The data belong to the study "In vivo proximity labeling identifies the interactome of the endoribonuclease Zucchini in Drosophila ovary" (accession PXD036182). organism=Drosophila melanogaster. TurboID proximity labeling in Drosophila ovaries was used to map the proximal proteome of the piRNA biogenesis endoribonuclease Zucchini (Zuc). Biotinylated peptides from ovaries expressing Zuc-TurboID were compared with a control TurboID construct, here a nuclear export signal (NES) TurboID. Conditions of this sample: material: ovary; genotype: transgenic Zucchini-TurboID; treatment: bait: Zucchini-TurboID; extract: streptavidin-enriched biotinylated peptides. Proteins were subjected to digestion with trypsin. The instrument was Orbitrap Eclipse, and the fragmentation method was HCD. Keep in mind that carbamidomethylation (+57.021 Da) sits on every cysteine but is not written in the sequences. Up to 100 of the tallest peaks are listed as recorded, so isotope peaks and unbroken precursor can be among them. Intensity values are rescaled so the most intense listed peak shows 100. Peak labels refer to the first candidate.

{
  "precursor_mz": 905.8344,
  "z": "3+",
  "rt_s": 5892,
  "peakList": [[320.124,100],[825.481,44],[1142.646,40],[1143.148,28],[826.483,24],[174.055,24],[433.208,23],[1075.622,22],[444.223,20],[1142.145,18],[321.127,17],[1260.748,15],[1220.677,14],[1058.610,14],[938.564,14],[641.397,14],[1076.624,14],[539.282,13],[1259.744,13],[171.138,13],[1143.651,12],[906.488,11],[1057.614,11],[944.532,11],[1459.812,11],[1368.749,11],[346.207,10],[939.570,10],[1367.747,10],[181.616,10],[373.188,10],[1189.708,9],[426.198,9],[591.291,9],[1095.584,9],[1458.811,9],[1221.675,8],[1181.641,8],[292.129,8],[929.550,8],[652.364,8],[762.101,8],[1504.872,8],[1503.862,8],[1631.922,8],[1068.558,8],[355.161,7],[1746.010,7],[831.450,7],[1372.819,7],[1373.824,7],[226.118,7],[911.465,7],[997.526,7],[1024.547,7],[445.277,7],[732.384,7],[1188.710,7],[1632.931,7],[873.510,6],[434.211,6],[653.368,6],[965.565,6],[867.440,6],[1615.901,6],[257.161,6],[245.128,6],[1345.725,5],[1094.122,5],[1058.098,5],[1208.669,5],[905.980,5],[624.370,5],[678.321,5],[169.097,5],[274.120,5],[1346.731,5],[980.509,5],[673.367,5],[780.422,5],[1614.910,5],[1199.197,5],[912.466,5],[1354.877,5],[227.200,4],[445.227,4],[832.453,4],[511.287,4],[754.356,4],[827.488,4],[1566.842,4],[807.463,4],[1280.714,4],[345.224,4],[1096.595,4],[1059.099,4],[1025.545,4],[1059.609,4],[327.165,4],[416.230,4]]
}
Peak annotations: 320.124 [b2], 825.481 [y8], 1142.646 [y22(2+)+i], 1143.148 [y22(2+)+2i], 826.483 [y8+i], 433.208 [b3], 1075.622 [y10], 444.223 [internal QMIA], 1142.145 [y22(2+)], 321.127 [b2+i], 1260.748 [y12+i], 1058.610 [y10-18+i], 938.564 [y9], 641.397 [y6], 1076.624 [y10+i], 539.282 [internal PAGEAL], 1259.744 [y12], 1143.651 [y22(2+)+3i], 1057.614 [y10-18], 346.207 [y3], 939.570 [y9+i], 373.188 [internal LQM], 1189.708 [y11+i], 426.198 [internal PAGEA], 292.129 [a2], 929.550 [y17(2+)], 1504.872 [y14+i], 1503.862 [y14], 1631.922 [y15], 355.161 [internal PAGE], 1372.819 [y13], 1373.824 [y13+i], 226.118 [internal PAG], 445.277 [y4], 1188.710 [y11], 1632.931 [y15+i], 434.211 [b3+i], 1615.901 [y15-17+i], 257.161 [y2-18], 1058.098 [y20(2+)], 624.370 [y6-17], 169.097 [internal PA], 1614.910 [y15-17], 445.227 [internal QMIA+i], 827.488 [y8+2i], 807.463 [y8-18], 1059.609 [y10-18+2i]
Best match: TW[Dioxidation]LPAGEALLQMIAIHLPSPVVAQK, highly likely, 90%
Molecular formula: C125H203N31O34S; Matched intensity: 64%; Bonds covered: 15 of 24; Neutral mass: 2714.481 Da